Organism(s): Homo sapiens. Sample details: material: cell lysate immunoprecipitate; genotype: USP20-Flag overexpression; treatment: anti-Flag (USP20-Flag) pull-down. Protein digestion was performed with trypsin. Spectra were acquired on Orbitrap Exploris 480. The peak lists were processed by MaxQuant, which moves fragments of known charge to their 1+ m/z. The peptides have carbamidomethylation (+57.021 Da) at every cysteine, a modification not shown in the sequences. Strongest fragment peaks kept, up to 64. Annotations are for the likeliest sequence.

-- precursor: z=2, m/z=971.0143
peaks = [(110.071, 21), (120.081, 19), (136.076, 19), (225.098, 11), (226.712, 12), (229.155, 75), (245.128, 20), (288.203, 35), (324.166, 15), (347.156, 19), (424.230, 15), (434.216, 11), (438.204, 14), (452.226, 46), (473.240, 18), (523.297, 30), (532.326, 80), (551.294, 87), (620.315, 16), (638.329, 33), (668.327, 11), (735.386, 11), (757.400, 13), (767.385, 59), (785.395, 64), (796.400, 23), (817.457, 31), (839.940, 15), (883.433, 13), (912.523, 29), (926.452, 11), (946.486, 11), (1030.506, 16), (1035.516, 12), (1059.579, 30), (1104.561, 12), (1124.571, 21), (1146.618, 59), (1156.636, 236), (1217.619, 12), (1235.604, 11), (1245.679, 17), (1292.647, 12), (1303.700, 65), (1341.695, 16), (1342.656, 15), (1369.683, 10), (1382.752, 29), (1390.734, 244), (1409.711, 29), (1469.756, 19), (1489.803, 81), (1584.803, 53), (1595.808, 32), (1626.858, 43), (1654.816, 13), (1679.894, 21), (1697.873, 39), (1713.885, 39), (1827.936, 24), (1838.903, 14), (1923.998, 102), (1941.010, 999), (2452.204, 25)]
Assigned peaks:
* 532.326 = y4
* 817.457 = y7 +GLD
* 946.486 = y8 +E
* 1059.579 = y9 +L
* 1156.636 = y10 +P
* 1303.700 = y11 +F
* 1390.734 = y12 +S
* 1489.803 = y13 +V
* 1626.858 = y14 +H
* 1713.885 = y15 +S
* 1827.936 = y16 +N
* 452.226 = b4
* 551.294 = b5 +V
* 638.329 = b6 +S
* 785.395 = b7 +F
* 1124.571 = b10 +PLE
* 1409.711 = b13 +GLD
* 839.940 = b15 2+ +LR
* 245.128 = y2-H2O
* 434.216 = b4-H2O
* 620.315 = b6-H2O
* 767.385 = b7-H2O
* 424.230 = a4
* 523.297 = a5
* 757.400 = a7
* 1941.010 = parent
* 225.098 = int. SH
* 324.166 = int. SHV
* 110.071 = Imm-H
* 120.081 = Imm-F
Best candidate: INSHVSFPLEGLDLRPF (confident, 99%)
Elemental formula: C90H137N23O25
Theoretical neutral mass: 1940.0156 Da
Share of listed intensity explained: 74%
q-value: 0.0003
Organism: Homo sapiens
Peptide ends: one end was not made by the enzyme
Order taken from the database: G11-D13, L14-R15, P16-F17